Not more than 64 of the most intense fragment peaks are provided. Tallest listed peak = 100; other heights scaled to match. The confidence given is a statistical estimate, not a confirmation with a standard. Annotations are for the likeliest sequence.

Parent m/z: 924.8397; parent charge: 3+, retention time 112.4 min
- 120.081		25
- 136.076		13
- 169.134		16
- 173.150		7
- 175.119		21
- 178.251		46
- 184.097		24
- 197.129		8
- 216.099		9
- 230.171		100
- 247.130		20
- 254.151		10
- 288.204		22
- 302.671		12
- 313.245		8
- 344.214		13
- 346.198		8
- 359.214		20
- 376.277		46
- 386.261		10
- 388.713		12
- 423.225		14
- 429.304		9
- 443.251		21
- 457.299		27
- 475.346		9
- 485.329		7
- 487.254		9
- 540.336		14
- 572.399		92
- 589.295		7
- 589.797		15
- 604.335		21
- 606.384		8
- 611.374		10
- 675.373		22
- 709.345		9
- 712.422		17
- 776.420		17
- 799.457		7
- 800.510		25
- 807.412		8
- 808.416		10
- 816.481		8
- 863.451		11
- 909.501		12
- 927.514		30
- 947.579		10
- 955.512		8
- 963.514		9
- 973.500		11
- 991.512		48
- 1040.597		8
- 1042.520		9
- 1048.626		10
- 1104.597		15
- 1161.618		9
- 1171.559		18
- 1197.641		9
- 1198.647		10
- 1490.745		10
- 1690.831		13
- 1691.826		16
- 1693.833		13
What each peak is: y1 (376.277); y2 (475.346); y3 (572.399); y4 (800.510); y5 (947.579); y6 (1048.626); b1 (344.214); b2 (457.299); b3 (604.335); b4 (675.373); b5 (776.420); b6 (863.451); b7 (991.512); b8 (1104.597); b9 (1161.618); b3-CH4SO (540.336); b4-CH4SO (611.374); b5-CH4SO (712.422); b6-CH4SO (799.457); b7-CH4SO (927.514); b7-H2O (973.500); b8-CH4SO (1040.597); a2 (429.304); a7 (963.514); imm(F) (120.081); whole tag (230.171)
Interpretation: [TMT6plex]-NLM[Oxidation]ATSQIGTLSDFTFK[Succinyl]PVK[TMT6plex] [90%]
Mods: a TMT 6/10/11-plex tag on the N-terminus, oxidation on M3, succinylation on K17 and a TMT 6/10/11-plex tag on K20; Formula: C119[13C]8H204N26[15N]2O38S; Error: +5.5 ppm; Explained intensity: 55%; Backbone bonds with an ion: 15 of 19; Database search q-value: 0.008; Source protein: Putative cell wall binding repeat 2-containing protein (Dhaf_4483, B8FWI6); Location: 494-513; Protein's organism: Desulfitobacterium hafniense

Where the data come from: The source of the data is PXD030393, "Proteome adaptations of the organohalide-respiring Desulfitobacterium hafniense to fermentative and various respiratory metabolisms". Source organism: Desulfitobacterium hafniense DCB-2. Sample conditions: strain: DCB-2; material: cells; extract: OFF-Gel peptide fraction; fraction: 01. The protein sample was treated with trypsin for digestion. Spectra were acquired by HCD fragmentation; the instrument was Orbitrap Fusion Lumos.